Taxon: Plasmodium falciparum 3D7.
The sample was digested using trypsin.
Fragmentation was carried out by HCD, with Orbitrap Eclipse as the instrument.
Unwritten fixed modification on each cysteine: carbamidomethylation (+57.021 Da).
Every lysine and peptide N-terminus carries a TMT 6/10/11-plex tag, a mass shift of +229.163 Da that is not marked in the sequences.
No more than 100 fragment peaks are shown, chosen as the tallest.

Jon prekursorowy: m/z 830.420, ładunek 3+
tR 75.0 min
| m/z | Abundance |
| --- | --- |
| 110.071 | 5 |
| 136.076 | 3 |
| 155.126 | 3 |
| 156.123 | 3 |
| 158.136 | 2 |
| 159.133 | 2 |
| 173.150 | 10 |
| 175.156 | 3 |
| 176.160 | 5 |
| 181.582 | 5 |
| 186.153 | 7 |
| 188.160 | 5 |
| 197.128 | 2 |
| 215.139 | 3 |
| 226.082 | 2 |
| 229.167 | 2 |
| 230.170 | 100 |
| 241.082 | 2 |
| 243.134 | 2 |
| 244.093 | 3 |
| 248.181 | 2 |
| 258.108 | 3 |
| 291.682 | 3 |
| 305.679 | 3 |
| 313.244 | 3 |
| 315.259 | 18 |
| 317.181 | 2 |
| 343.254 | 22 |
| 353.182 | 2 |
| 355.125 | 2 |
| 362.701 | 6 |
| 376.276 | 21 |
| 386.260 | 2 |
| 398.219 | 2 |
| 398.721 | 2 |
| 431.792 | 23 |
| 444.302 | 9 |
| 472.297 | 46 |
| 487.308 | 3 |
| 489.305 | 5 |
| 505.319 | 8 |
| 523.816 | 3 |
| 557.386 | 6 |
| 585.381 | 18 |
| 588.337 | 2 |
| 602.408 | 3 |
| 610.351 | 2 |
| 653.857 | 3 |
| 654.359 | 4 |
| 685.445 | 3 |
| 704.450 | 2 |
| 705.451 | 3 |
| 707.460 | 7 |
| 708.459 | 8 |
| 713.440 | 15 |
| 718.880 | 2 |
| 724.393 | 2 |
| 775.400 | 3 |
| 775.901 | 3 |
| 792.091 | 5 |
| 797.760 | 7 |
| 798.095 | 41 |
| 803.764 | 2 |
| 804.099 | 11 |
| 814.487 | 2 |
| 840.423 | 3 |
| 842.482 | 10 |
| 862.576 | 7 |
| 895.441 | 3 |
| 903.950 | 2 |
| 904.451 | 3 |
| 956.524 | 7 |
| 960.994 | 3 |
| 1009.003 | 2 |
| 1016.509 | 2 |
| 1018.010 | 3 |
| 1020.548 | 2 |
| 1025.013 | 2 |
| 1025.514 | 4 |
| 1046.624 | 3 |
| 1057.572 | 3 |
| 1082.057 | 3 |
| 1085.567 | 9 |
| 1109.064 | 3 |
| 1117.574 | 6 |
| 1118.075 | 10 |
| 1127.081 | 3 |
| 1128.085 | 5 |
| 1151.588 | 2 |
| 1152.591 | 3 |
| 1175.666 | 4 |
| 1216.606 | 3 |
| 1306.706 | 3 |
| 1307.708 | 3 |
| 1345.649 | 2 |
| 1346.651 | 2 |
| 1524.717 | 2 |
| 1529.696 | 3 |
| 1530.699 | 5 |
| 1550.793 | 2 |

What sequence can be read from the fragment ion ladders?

Neutral mass 2488.238 Da (precursor m/z 830.420, 3+).

y series | from C-terminus | start H2O + H+ (19.018):
y1 376.276: +357.258 = K(+229.16)
y2 505.319: +129.043 = E
y3 862.576: +357.257 = K(+229.16)
The whole peptide (MH+) lies 1626.67 above the last y ion, matching residues not identified by this step

Series: b; read from: N-terminus; start: a proton (1.007):
b1 343.254: +342.247 = L/I with the terminal +229.16
b2 472.297: +129.043 = E
b3 585.381: +113.084 = L/I
b4 713.440: +128.059 = Q
b5 842.482: +129.042 = E
b6 956.524: +114.042 = N
b7 1085.567: +129.043 = E
b8 1216.606: +131.039 = M
b9 1345.649: +129.043 = E

Joining the ladders at b 1345.649 and y 862.576: 282.03 = residues not identified by this step

These singly charged ions give only part of the sequence: LELQENEME<gap 282.03>KEK. Mass does not tell L from I, so L stands for either.

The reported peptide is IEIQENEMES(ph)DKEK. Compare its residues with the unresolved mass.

S(ph)D accounts for the 282.03 gap (calc. 282.025).
Whole peptide: calculated 2488.238 Da, measured 2488.238.

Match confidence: 0.99
Peaks accounted for: internal EI-CO = 215.139 | internal EN-H2O = 226.082 | tag ion = 230.170 | internal EI = 243.134 | internal EN = 244.093 | internal QE = 258.108 | a_1 = 315.259 | b_1 = 343.254 | y_1 = 376.276 | y_3++ = 431.792 | a_2 = 444.302 | b_2 = 472.297 | y_2-H2O = 487.308 | y_4++ = 489.305 | y_2 = 505.319 | y_5-H3PO4++ = 523.816 | a_3 = 557.386 | b_3 = 585.381 | y_6-H3PO4++ = 588.337 | y_7-H3PO4++ = 653.857 | y_7-H3PO4++ iso1 = 654.359 | a_4 = 685.445 | b_4 = 713.440 | y_9-H3PO4++ = 775.400 | y_9-H3PO4++ iso1 = 775.901 | prec-H3PO4+++ = 797.760 | a_5 = 814.487 | b_5 = 842.482 | y_3 = 862.576 | y_11-H3PO4++ = 903.950 | y_11-H3PO4++ iso1 = 904.451 | b_6 = 956.524 | y_13-H3PO4++ = 1025.013 | y_13-H3PO4++ iso1 = 1025.514 | y_5-H3PO4 = 1046.624 | a_7 = 1057.572 | b_7 = 1085.567 | y_6-H3PO4 = 1175.666 | b_8 = 1216.606 | y_7-H3PO4 = 1306.706 | y_7-H3PO4 iso1 = 1307.708 | b_9 = 1345.649 | b_9 iso1 = 1346.651 | b_11-H3PO4 = 1529.696 | b_11-H3PO4 iso1 = 1530.699